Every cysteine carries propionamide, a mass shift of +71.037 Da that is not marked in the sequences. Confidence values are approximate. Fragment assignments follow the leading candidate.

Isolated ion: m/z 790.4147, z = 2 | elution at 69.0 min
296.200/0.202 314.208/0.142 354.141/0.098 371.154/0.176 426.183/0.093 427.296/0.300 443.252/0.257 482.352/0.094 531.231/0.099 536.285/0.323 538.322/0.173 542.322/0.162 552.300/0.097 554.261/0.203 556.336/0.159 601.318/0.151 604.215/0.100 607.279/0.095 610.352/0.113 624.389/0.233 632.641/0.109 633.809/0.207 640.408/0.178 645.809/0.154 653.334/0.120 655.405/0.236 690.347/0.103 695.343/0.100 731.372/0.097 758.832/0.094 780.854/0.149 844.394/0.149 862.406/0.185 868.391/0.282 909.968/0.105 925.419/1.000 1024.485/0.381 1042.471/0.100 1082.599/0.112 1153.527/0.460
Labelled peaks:
536.285: y5
868.391: y8
925.419: y9
1024.485: y10
1153.527: y11
633.809: y12(2+)
690.347: y13(2+)
314.208: b3
427.296: b4
556.336: b5
655.405: b6
426.183: y8-NH3(2+)
296.200: b3-H2O
538.322: b5-H2O
443.252: int. SLLE
Proposed sequence: LSLLEVGCGTGANFK
Confidence: 0.99
Mass error: +4.6 ppm; Explained intensity: 57%; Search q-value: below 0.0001; Taxon: Homo sapiens; Residues whose order the peaks leave open: L1-S2, C8-T10, G11-K15

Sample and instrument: The sample originates from Homo sapiens. The proteins underwent trypsin digestion. Tandem mass spectra were obtained on timsTOF Pro.